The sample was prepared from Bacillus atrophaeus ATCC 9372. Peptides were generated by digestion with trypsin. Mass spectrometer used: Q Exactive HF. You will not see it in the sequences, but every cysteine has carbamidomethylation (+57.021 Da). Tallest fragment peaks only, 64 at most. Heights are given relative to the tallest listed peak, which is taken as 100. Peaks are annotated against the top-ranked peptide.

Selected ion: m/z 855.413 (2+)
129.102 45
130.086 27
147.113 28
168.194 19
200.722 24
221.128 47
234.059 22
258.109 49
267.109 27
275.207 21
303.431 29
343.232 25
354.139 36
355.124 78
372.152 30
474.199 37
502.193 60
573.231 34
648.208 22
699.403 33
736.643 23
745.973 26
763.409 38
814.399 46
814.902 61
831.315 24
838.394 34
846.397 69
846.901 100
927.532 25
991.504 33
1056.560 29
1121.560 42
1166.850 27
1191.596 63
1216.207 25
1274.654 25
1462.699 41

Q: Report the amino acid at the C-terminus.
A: It is lysine (K).

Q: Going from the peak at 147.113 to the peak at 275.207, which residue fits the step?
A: The peaks are 128.094 apart, matching lysine (K) with residue mass 128.095.

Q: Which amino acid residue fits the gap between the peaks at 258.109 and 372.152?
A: The spacing of 114.043 matches asparagine (N), whose residue mass is 114.043.

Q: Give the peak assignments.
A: 147.113 is y1, 275.207 is y2, 763.409 is y6, 991.504 is y8, 1191.596 is y10, 258.109 is b2, 372.152 is b3, 129.102 is y1-H2O, 130.086 is y1-NH3, 1056.560 is y9-CH4SO, 354.139 is b3-H2O, 355.124 is b3-NH3, 502.193 is b4-NH3, 573.231 is b5-NH3, 831.315 is b7-NH3, 846.397 is p-H2O^2+, 846.901 is p-NH3^2+

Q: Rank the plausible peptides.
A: QENFAEEVM[Oxidation]NQVKK
Certainty: 99%

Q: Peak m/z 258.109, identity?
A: Identity of m/z 258.109: b2 - the first 2 residues (QE), charge 1+.

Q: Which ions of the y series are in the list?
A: y1, y2, y6, y8 and y10.

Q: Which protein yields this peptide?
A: Elongation factor Ts (tsf, A0ABM5LWE4), residues 280 to 293.

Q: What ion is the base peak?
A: m/z 846.901, ion p-NH3^2+, the whole peptide after loss of ammonia.